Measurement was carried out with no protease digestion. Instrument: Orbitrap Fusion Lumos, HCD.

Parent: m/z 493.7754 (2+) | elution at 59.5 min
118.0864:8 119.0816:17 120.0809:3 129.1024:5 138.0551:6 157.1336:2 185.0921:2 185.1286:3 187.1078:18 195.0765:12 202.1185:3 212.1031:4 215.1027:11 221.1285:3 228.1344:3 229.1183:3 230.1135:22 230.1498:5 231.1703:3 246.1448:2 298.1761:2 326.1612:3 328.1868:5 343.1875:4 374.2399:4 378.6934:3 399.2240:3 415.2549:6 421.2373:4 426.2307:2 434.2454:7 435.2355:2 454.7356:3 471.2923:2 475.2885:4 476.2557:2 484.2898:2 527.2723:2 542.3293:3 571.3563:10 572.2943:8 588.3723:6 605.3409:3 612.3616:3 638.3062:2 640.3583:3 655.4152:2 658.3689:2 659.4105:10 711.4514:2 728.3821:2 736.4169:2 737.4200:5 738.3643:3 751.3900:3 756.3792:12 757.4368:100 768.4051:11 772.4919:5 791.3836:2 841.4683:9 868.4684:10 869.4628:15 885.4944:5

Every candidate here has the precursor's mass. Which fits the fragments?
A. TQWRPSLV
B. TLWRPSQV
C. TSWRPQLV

Pick A, TQWRPSLV. In terms of matched b and y ions, the counts are 12 for A, 5 for B and 7 for C.

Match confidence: 99%
Peak labels: 118.0864: y1, 231.1703: y2, 415.2549: y4, 571.3563: y5, 757.4368: y6, 885.4944: y7, 230.1135: b2, 572.2943: b4, 756.3792: b6, 378.6934: b6²⁺, 869.4628: b7, 435.2355: b7²⁺, 868.4684: y7-NH3, 434.2454: y7-H2O²⁺, 212.1031: b2-H2O, 738.3643: b6-H2O, 426.2307: b7-H2O²⁺, 202.1185: a2, 728.3821: a6, 841.4683: a7, 185.0921: internal PS, 298.1761: internal PSL, 343.1875: internal WR, 527.2723: internal WRPS